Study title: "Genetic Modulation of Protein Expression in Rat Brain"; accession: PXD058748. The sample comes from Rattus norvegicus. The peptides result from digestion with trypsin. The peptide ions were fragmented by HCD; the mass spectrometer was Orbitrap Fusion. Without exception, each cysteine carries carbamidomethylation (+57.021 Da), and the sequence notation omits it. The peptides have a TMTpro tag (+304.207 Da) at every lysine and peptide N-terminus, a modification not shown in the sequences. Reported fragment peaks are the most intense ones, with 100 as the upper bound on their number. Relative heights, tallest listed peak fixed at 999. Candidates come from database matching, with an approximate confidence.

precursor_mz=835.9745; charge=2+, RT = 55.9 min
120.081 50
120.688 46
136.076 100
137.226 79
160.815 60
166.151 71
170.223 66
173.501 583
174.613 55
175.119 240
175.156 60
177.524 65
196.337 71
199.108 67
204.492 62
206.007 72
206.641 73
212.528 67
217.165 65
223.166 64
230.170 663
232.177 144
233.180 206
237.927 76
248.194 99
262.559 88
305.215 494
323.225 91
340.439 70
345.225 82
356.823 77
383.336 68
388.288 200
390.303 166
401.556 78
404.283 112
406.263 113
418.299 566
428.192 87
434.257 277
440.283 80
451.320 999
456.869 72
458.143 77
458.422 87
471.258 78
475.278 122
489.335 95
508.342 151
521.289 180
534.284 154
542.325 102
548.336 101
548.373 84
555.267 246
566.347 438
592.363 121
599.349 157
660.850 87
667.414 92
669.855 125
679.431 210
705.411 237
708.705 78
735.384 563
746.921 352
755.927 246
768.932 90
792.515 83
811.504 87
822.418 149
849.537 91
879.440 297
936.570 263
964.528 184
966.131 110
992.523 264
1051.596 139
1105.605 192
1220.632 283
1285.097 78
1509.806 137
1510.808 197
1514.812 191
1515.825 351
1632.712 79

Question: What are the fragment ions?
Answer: 451.320 -> y1, 566.347 -> y2, 679.431 -> y3, 792.515 -> y4, 849.537 -> y5, 936.570 -> y6, 1051.596 -> y7, 434.257 -> b1, 521.289 -> b2, 735.384 -> b4, 822.418 -> b5, 879.440 -> b6, 992.523 -> b7, 1105.605 -> b8, 1220.632 -> b9, 548.336 -> y2-18, 406.263 -> a1, 592.363 -> a3, 964.528 -> a7, 305.215 -> cleaved tag

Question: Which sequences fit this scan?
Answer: ESVDSGLLDK
Confidence in the match: secure

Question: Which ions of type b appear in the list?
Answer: b1, b2, b4, b5, b6, b7, b8 and b9.

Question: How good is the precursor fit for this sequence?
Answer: Theoretical m/z 835.9765; mass error -2.3 ppm.